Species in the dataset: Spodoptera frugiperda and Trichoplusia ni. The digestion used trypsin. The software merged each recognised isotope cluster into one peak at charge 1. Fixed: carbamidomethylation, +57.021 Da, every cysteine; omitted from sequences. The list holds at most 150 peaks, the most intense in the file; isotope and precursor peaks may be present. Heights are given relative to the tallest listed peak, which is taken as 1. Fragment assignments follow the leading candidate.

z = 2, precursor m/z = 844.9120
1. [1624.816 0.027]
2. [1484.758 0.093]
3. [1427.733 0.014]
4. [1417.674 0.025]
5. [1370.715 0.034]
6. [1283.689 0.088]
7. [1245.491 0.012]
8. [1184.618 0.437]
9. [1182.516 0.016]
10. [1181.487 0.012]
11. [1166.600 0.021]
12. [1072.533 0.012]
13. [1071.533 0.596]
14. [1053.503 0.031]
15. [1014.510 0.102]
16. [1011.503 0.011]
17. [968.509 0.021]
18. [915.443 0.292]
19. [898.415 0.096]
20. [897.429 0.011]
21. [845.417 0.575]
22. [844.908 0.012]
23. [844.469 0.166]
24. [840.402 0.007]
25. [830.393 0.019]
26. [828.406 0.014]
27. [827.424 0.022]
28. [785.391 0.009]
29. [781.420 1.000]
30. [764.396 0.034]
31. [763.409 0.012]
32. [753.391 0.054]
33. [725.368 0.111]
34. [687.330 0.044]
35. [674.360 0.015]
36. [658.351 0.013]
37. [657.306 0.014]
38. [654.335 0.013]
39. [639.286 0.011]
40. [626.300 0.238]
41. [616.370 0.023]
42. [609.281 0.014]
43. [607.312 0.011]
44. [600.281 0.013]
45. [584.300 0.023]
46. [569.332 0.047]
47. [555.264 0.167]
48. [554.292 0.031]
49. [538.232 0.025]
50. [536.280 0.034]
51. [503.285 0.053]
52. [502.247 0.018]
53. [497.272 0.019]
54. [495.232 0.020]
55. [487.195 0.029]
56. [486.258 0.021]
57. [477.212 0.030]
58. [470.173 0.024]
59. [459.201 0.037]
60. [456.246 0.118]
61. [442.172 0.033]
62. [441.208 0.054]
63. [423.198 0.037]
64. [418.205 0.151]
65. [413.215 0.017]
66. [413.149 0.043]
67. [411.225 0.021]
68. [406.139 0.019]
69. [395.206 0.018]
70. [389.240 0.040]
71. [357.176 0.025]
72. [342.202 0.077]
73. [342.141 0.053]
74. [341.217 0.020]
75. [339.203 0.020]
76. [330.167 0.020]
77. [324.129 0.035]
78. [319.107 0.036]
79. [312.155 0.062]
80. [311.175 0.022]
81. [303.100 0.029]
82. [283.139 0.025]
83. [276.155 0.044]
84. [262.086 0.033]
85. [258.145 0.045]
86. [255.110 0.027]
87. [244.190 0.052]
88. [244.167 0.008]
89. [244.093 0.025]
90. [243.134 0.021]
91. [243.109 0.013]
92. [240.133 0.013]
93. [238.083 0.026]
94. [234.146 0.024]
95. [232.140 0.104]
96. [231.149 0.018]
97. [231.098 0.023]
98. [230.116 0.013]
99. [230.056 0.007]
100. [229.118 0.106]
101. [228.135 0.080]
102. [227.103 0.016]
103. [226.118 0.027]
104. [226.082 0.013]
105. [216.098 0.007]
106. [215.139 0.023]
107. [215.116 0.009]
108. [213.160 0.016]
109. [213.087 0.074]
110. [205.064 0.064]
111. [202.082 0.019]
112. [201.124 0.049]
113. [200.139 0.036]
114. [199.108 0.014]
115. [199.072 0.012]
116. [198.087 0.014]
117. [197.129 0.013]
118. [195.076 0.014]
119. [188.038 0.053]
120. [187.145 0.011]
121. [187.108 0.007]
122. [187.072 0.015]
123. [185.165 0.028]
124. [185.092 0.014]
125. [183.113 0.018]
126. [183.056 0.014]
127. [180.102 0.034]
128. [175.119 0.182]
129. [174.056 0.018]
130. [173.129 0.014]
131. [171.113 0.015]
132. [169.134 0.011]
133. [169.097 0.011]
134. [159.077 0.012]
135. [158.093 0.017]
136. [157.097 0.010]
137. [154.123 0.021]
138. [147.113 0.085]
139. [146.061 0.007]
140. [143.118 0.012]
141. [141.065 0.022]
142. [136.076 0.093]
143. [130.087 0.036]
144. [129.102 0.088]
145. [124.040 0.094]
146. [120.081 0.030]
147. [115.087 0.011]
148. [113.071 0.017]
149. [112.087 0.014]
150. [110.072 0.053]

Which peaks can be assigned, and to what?
175.119 (y1), 232.140 (y2), 418.205 (y4), 555.264 (y5), 626.300 (y6), 725.368 (y7), 915.443 (y8), 1014.510 (y9), 1071.533 (y10), 1184.618 (y11), 1283.689 (y12), 1370.715 (y13), 1427.733 (y14), 1484.758 (y15), 205.064 (b2), 262.086 (b3), 319.107 (b4), 406.139 (b5), 158.093 (y1-17), 215.116 (y2-17), 538.232 (y5-17), 897.429 (y8-18), 898.415 (y8-17), 1166.600 (y11-18), 584.300 (y11-17^2), 141.065 (b2-64), 198.087 (b3-64), 255.110 (b4-64), 342.141 (b5-64), 441.208 (b6-64), 487.195 (b6-18), 554.292 (b7-64), 600.281 (b7-18), 657.306 (b8-18), 844.908 (p^2), 129.102 (internal-GV-28), 143.118 (internal-LG-28), 157.097 (internal-GV), 159.077 (internal-GE-28), 169.097 (internal-SV-18), 171.113 (internal-LG), 185.165 (internal-VL-28), 187.072 (internal-GE), 187.108 (internal-SV), 202.082 (internal-GGS), 213.160 (internal-VL), 226.082 (internal-GEG-18), 244.093 (internal-GEG), 324.129 (internal-HGE), 110.072 (H immonium), 112.087 (R-17 immonium), 1072.533 (y10 isotope)

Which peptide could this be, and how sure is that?
GM[Oxidation]GGSVLGVW[Trp->Kynurenin]VAHGEGR
Certainty: 0.90
Other contenders: -